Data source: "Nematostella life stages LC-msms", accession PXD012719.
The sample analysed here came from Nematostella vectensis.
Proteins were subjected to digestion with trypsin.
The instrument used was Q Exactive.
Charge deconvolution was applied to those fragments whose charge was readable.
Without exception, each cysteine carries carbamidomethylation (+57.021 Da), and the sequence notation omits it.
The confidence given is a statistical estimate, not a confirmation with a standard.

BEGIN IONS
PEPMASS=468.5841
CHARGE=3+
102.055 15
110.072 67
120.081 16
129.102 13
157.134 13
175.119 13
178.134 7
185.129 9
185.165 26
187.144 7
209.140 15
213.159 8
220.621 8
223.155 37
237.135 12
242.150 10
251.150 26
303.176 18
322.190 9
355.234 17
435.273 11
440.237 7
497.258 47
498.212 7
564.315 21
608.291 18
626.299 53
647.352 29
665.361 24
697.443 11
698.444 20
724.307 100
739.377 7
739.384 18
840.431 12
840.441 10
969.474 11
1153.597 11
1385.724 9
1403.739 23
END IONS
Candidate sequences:
1. HIALETLEGHQR | 0.99
PTMs: none; Backbone bonds with an ion: 10 of 11; Protein match: Band 7 domain-containing protein (NEMVEDRAFT_v1g160746, A7RMZ4); Observed mass: 1402.730 Da
Peak annotations: E immonium (102.055), H immonium (110.072), IA-CO internal (157.134), y1 (175.119), IA internal (185.129), y3 2+ (220.621), a2 (223.155), b2 (251.150), y2 (303.176), b3 (322.190), b4 (435.273), y3 (440.237), y4 (497.258), b5 (564.315), y5-H2O (608.291), y5 (626.299), b6-H2O (647.352), b6 (665.361), y6 (739.384), y7 (840.431), y8 (969.474), y10 (1153.597), precursor (1403.739)